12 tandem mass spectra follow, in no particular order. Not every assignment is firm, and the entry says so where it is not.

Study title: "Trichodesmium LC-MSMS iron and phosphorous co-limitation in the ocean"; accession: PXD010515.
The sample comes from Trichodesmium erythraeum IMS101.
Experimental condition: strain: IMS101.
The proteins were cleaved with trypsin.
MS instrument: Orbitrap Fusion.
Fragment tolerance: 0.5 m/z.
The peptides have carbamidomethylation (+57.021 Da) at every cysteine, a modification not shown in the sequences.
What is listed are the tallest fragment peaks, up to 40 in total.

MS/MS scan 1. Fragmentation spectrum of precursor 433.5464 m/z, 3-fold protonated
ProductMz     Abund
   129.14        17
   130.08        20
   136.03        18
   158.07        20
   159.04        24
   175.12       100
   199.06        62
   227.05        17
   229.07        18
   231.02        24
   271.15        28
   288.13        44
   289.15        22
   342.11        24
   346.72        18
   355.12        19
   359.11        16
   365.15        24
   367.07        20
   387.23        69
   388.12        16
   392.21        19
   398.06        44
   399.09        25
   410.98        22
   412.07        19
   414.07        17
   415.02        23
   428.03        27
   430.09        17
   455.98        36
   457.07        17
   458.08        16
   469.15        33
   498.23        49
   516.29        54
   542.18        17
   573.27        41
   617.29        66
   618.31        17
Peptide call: no peptide assigned
Observed mass: 1297.617 Da

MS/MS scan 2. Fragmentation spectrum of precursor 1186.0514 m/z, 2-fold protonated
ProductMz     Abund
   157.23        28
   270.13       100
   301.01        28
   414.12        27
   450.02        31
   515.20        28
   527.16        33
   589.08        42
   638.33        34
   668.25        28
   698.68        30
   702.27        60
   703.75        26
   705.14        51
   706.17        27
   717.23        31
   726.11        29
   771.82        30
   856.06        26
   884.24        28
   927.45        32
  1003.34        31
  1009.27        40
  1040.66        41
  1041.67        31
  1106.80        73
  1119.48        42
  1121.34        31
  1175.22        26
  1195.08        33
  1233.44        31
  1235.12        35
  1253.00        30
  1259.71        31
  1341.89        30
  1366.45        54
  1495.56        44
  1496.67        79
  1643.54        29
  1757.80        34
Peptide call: none found
Observed mass: 2370.088 Da

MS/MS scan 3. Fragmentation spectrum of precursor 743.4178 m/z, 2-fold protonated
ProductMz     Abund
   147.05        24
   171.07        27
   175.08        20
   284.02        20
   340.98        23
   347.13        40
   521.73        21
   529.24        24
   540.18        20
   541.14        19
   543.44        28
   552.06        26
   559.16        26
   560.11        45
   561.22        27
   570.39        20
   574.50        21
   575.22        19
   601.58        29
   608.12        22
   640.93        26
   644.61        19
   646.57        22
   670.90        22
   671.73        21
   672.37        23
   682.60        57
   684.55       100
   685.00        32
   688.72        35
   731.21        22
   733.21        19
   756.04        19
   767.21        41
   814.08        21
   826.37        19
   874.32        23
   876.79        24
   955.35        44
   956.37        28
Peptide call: unknown
Observed mass: 1484.821 Da

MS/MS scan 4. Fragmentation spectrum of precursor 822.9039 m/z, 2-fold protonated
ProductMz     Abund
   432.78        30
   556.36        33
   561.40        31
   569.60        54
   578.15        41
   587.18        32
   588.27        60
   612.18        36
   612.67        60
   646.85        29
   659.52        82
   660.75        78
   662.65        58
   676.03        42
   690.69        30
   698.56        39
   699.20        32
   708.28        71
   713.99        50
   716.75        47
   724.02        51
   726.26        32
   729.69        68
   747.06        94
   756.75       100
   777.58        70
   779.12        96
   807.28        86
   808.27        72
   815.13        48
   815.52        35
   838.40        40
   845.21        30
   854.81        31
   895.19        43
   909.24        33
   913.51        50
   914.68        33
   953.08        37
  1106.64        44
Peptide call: no reliable match
Observed mass: 1643.793 Da

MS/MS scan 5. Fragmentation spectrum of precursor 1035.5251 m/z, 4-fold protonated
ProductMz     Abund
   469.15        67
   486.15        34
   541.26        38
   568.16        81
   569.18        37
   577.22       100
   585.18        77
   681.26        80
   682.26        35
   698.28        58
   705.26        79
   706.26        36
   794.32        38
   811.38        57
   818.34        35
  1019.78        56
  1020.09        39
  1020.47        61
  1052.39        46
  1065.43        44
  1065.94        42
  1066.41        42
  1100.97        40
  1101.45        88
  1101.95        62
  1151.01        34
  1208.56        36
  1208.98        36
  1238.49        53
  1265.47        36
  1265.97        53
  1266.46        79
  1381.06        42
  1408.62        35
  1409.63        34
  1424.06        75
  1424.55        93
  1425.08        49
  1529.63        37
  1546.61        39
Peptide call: unidentified
Observed mass: 4138.071 Da

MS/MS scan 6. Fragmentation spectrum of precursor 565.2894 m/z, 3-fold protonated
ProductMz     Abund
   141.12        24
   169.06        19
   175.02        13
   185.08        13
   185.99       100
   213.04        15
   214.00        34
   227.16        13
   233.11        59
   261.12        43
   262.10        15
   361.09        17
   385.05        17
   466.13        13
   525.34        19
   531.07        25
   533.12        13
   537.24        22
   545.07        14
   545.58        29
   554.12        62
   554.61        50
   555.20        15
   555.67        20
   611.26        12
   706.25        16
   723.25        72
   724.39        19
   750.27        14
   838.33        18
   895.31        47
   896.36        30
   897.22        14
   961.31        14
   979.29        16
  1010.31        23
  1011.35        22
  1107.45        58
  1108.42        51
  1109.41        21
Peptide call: unknown
Observed mass: 1692.846 Da

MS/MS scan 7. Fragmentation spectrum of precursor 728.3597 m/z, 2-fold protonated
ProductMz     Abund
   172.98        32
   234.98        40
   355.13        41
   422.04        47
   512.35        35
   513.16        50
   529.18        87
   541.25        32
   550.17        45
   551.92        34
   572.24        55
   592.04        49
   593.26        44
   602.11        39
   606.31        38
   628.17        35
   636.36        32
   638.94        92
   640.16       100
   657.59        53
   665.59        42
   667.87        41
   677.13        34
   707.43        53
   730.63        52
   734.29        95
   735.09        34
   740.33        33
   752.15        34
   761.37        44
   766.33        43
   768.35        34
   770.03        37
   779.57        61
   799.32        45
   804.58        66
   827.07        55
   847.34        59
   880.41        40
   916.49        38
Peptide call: ENTTGWKVYTEK
ID confidence: 0.25
Next best: something else, probability 0.75
Observed mass: 1454.705 Da
Fragment annotation: b8+ at 916.49

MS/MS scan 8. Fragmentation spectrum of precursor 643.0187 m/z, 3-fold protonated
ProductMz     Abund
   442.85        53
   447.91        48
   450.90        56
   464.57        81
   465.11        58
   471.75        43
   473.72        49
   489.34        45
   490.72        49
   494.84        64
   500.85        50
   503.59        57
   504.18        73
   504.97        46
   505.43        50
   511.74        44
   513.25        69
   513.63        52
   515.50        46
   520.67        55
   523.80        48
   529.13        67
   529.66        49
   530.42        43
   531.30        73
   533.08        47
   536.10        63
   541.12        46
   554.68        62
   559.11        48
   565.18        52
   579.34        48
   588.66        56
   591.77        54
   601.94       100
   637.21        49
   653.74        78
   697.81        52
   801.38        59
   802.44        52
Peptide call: QPAAAAM(ox)LTQKPSNINKK
ID confidence: 0.60
Next best: something else, probability 0.40
Observed mass: 1926.034 Da
Fragment annotation: y9++ at 529.13, parent-H2O+++ at 637.21, y10++ at 579.34

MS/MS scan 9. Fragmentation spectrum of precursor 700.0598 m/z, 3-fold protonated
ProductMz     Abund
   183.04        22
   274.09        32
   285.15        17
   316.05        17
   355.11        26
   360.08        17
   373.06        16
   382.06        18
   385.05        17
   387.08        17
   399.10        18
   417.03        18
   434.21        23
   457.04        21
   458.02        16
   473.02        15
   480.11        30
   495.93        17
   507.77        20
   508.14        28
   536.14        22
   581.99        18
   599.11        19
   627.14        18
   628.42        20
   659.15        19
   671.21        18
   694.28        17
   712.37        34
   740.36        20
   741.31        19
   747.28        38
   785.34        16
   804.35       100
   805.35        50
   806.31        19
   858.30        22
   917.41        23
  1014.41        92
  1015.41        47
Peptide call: MAALVSLDGLIPLGPDFLQK
ID confidence: 0.90
Error: +1.5 ppm | Matched intensity: 44% | Taxon: Trichodesmium erythraeum | Observed mass: 2097.158 Da
Fragment annotation: y7+ at 804.35, y9+ at 1014.41, y7+ M+1 at 805.35, y9+ M+1 at 1015.41, y6+ at 747.28, b3+ at 274.09, y8+ at 917.41, b9+ at 858.30, y9++ at 507.77, parent-H2O+++ at 694.28, b4+ at 387.08

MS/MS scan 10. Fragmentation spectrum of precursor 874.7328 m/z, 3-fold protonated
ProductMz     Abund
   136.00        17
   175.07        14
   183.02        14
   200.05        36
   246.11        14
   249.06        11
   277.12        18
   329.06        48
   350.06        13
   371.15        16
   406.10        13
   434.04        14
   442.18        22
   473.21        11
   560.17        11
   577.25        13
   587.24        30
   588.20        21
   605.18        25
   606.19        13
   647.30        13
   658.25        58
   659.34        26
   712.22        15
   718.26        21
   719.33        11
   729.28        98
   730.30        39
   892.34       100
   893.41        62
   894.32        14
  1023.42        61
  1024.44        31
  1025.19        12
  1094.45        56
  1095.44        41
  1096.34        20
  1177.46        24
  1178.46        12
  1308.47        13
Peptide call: AQEIYIVCSGEM(ox)MAMYAANNIAR
ID confidence: 0.50
Next best: AQEIYIVCSGEMM(ox)AMYAANNIAR, probability 0.45
These differ only in where the modification sits.
Taxon: Trichodesmium erythraeum | Observed mass: 2621.177 Da
Fragment annotation under the best match: y8+ at 892.34, y7+ at 729.28, y8+ M+1 at 893.41, y9+ at 1023.42, y6+ at 658.25, y10+ at 1094.45, b3+ at 329.06, y10+ M+1 at 1095.44, y7+ M+1 at 730.30, b2+ at 200.05, y9+ M+1 at 1024.44, y5+ at 587.24, y6+ M+1 at 659.34, b5+ at 605.18, b4+ at 442.18, b6+ at 718.26, immonium Y at 136.00, y7-NH3+ at 712.22, b2-NH3+ at 183.02, y1+ at 175.07, y2+ at 246.11, b5+ M+1 at 606.19, a5+ at 577.25, b6+ M+1 at 719.33, y4+ at 473.21

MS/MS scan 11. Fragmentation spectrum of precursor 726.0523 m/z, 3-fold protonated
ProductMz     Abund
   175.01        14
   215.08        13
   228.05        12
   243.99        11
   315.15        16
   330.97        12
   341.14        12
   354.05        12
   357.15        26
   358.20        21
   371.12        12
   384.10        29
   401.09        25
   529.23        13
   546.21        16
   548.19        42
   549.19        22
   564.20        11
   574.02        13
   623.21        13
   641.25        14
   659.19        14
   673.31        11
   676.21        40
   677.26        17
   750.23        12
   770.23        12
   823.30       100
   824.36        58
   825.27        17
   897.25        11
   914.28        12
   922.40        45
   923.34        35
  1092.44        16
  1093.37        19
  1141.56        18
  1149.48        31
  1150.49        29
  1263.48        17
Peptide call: LTSENLQQLGGLVFQFPER
ID confidence: 0.99
Error: +1.2 ppm | Matched intensity: 60% | Taxon: Trichodesmium erythraeum | Observed mass: 2175.135 Da
Fragment annotation: y6+ at 823.30, y6+ M+1 at 824.36, y7+ at 922.40, y4+ at 548.19, y5+ at 676.21, y10+ at 1149.48, y10+ M+1 at 1150.49, y3-NH3+ at 384.10, y3+ at 401.09, b11+ at 1141.56, y9+ at 1092.44, b6-NH3+ at 641.25, y1+ at 175.01, y5-NH3+ at 659.19, y11-NH3++ or y11-H2O++ at 623.21, b2+ at 215.08, b8+ at 914.28, b8-NH3+ at 897.25

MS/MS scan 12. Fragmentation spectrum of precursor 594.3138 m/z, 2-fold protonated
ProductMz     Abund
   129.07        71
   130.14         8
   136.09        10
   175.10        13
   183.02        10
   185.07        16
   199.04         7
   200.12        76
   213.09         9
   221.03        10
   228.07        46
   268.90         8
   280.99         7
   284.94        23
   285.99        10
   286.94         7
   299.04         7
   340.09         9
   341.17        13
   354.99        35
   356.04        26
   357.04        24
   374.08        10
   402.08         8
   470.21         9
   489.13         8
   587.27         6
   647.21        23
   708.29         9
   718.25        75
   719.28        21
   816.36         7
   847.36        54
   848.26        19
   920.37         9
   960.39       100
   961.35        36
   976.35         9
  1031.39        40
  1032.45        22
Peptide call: no peptide assigned
Observed mass: 1186.613 Da